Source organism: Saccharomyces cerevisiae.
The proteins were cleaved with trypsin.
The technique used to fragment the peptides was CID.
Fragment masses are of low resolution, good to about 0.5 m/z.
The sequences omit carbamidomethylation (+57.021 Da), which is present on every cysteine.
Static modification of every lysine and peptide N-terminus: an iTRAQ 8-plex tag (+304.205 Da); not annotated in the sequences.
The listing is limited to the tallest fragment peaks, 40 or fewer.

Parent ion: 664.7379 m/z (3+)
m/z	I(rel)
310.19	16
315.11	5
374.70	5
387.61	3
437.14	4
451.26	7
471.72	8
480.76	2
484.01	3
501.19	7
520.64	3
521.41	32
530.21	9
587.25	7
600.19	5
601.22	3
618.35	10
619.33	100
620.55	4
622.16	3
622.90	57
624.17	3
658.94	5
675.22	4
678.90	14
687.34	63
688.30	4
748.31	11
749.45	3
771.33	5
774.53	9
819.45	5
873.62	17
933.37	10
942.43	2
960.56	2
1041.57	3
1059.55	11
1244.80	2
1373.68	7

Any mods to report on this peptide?
None.

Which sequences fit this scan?
SLGLVVSVNAEPAK
Chance of being right: 99%

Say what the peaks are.
y3++ = 310.19; y4++ = 374.70; y1 = 451.26; b7-H2O++ = 471.72; b8-H2O++ = 521.41; b8++ = 530.21; b9++ = 587.25; y3 = 619.33; b10++ = 622.90; parent-H2O+++ = 658.94; b4 = 675.22; b11++ = 687.34; y4 = 748.31; y4 isotope = 749.45; b13++ = 771.33; b5 = 774.53; y5 = 819.45; b6 = 873.62; y6 = 933.37; b7-H2O = 942.43; b7 = 960.56; b8-H2O = 1041.57; b8 = 1059.55; b10 = 1244.80; b11 = 1373.68

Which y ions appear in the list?
y1, y3, y4, y5 and y6.

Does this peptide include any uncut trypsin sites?
Missed cleavages: none.

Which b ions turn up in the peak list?
b4, b5, b6, b7, b8, b9, b10, b11 and b13.